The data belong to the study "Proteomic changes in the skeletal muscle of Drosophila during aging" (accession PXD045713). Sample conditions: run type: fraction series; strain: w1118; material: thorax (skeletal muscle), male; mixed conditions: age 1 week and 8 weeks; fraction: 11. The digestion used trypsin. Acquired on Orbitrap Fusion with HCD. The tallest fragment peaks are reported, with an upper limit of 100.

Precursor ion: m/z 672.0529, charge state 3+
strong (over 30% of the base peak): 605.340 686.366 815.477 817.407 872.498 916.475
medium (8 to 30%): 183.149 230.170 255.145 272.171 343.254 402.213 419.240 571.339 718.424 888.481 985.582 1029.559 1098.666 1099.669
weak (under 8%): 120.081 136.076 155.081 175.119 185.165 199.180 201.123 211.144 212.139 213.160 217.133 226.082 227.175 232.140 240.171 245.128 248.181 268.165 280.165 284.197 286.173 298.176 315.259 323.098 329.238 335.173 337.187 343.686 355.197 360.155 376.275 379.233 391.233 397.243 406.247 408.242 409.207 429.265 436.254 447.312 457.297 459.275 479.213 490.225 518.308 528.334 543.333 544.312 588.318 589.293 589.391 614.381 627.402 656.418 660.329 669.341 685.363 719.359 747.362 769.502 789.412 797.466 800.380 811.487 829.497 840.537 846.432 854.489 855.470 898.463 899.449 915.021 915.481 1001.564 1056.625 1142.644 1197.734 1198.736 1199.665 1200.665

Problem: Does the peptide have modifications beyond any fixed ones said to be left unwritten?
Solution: Yes, it carries a TMT 6/10/11-plex tag on the N-terminus.

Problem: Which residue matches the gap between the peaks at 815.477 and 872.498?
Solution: gap=57.021; residue=glycine (G); residue mass=57.021

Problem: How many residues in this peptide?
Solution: 16 residues long.

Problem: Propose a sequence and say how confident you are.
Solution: [TMT6plex]-LNNDMVLIGPISVFPR, probability 0.99

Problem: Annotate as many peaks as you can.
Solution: immonium F = 120.081 | internal GP = 155.081 | y(1) = 175.119 | internal PI-CO = 183.149 | internal VL-CO = 185.165 | internal LI-CO = 199.180 | internal IS = 201.123 | internal PI = 211.144 | internal VL = 213.160 | internal FP-CO = 217.133 | internal LI = 227.175 | tag ion = 230.170 | internal FP = 245.128 | y(2)-NH3 = 255.145 | internal IGP = 268.165 | y(2) = 272.171 | internal PIS-H2O = 280.165 | internal LIG = 284.197 | internal PIS = 298.176 | a(1) = 315.259 | b(1) = 343.254 | internal GPIS = 355.197 | internal PISV = 397.243 | y(3)-NH3 = 402.213 | y(7)^2 = 408.242 | y(3) = 419.240 | b(2) = 457.297 | y(4) = 518.308 | internal PISVF = 544.312 | b(3) = 571.339 | y(5)-NH3 = 588.318 | y(5) = 605.340 | b(4)-NH3 = 669.341 | b(4) = 686.366 | y(6) = 718.424 | a(5) = 789.412 | y(7)-H2O = 797.466 | b(5)-NH3 = 800.380 | y(7) = 815.477 | b(5) = 817.407 | y(8)-H2O = 854.489 | y(8)-NH3 = 855.470 | y(8) = 872.498 | a(6) = 888.481 | b(6)-H2O = 898.463 | b(6)-NH3 = 899.449 | b(6) = 916.475 | y(9) = 985.582 | a(7) = 1001.564 | b(7) = 1029.559 | y(10) = 1098.666 | y(10) 13C = 1099.669 | b(8) = 1142.644 | y(11) = 1197.734 | b(9) = 1199.665 | b(9) 13C = 1200.665

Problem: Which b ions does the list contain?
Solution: b1, b2, b3, b4, b5, b6, b7, b8 and b9.

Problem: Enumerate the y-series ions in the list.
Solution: y1, y2, y3, y4, y5, y6, y7, y8, y9, y10 and y11.

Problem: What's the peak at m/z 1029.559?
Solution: The ion b(7) gives the peak at m/z 1029.559; it corresponds to the first 7 residues (LNNDMVL), charge 1+.